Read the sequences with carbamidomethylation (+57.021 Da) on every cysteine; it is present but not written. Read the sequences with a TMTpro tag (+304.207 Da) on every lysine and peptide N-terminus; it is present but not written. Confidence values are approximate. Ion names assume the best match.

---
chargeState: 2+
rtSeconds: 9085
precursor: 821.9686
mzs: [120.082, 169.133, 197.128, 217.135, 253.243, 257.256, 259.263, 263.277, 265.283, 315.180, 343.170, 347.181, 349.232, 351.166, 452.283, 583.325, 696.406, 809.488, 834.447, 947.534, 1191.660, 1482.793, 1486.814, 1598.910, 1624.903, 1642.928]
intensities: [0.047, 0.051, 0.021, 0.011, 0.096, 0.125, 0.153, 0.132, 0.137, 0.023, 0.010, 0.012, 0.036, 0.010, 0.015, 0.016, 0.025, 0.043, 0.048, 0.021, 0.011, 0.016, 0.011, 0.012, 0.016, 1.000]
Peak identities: y8 834.447, y9 +L 947.534, y11 +MI 1191.660, b1 +F 452.283, b2 +M 583.325, b3 +I 696.406, b4 +L 809.488, precursor 1642.928, Imm-F 120.082
Proposed peptide: FMILPVGASTFR
How sure: highly likely, 85%
Formula: C71[13C]7H124N16[15N]2O18S; Measured neutral mass: 1641.923 Da; Specificity: one end was not made by the enzyme

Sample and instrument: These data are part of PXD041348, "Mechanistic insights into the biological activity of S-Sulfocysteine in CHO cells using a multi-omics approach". Sample: Cricetulus griseus. Recorded for this sample: run type: fraction series; strain: CHO-K1 GS; material: cells; extract: tryptic peptides, high pH reversed-phase fraction; fraction: fraction 4. Cleavage enzyme: trypsin. Instrument = timsTOF Pro.